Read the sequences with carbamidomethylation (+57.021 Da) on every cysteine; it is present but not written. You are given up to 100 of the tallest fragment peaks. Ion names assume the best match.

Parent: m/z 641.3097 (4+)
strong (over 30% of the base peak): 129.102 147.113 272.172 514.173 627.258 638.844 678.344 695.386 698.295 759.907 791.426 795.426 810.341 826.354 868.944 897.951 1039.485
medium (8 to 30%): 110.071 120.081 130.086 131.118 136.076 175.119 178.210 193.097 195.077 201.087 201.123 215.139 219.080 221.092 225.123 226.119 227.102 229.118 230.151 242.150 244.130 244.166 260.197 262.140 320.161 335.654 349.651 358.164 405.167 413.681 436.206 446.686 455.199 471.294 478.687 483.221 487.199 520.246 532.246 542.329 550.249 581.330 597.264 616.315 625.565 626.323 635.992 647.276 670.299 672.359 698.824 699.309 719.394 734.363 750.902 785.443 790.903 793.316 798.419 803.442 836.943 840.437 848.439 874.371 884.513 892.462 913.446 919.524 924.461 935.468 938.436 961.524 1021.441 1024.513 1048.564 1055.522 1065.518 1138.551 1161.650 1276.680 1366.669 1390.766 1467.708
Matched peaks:
- immonium H, 110.071
- y(1)-18, 129.102
- y(1)-17, 130.086
- y(1), 147.113
- AE internal, 201.087
- DL-28 internal, 201.123
- M[+15.9949]A internal, 219.080
- DL internal, 229.118
- y(2)-18, 244.130
- y(2), 262.140
- b(6)^2+, 349.651
- EID internal, 358.164
- b(7)-17^2+, 405.167
- b(7)^2+, 413.681
- y(4), 436.206
- b(8)-17^2+, 478.687
- b(8)^2+, 487.199
- b(4), 514.173
- y(5), 550.249
- y(10)^2+, 581.330
- b(5), 627.258
- y(11)^2+, 638.844
- a(6), 670.299
- y(6), 678.344
- y(12)^2+, 695.386
- b(6), 698.295
- b(6) 13C, 699.309
- y(13)-18^2+, 750.902
- y(13)^2+, 759.907
- y(7), 791.426
- y(14)^2+, 795.426
- b(7), 826.354
- y(15)-64^2+, 836.943
- y(15)^2+, 868.944
- y(8), 919.524
- y(16)-17^2+, 924.461
- y(9), 1048.564
- y(10), 1161.650
- y(11), 1276.680
Top candidate: NM[+15.9949]HDLAQM[+15.9949]AEIDLEKIKNSSDK [99%]
Chemical formula: C105H176N30O40S2
Residues whose order the peaks leave open: N1-D4

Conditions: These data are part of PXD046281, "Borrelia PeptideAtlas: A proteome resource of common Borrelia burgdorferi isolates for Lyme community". Sample origin: Borreliella burgdorferi. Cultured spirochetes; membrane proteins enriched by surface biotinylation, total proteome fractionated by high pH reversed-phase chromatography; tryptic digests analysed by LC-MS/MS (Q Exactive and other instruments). Sample details: run type: fraction series; strain: B31-5A4; extract: total proteome, high pH reversed-phase fractionation; fraction: fraction 3.